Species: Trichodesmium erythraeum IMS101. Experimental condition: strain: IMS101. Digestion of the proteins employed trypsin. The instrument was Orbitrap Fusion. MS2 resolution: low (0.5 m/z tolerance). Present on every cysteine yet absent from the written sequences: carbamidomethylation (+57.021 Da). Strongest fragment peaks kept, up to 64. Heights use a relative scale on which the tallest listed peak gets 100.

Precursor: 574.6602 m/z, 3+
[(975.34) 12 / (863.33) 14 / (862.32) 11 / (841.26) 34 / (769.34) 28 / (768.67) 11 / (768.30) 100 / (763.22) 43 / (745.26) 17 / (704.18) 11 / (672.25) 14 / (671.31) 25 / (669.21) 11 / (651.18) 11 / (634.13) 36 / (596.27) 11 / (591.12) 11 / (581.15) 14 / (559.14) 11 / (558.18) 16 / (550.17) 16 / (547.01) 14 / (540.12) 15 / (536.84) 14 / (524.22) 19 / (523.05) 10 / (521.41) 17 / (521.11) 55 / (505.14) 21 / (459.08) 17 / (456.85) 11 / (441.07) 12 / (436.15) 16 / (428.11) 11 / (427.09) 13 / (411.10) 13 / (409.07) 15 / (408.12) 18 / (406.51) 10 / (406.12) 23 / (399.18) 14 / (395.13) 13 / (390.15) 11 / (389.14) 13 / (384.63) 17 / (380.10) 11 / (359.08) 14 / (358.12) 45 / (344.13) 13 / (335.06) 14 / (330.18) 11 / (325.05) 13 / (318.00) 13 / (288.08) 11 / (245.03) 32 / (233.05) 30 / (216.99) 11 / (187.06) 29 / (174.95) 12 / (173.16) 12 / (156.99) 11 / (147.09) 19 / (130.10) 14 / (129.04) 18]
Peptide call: M(+15.99)LQKPLNIPFLYTK - almost certain
Modifications: oxidation on M1
Mass error: +0.1 ppm
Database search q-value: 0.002
Taxon: Trichodesmium erythraeum
Observed mass: 1720.959 Da
Assigned peaks:
  129.04 y1-H2O
  147.09 y1
  233.05 a2
  389.14 b3
  411.10 y3
  524.22 y4
  596.27 b5-H2O
  671.31 y5
  672.25 y5 isotope
  768.30 y6
  841.26 b7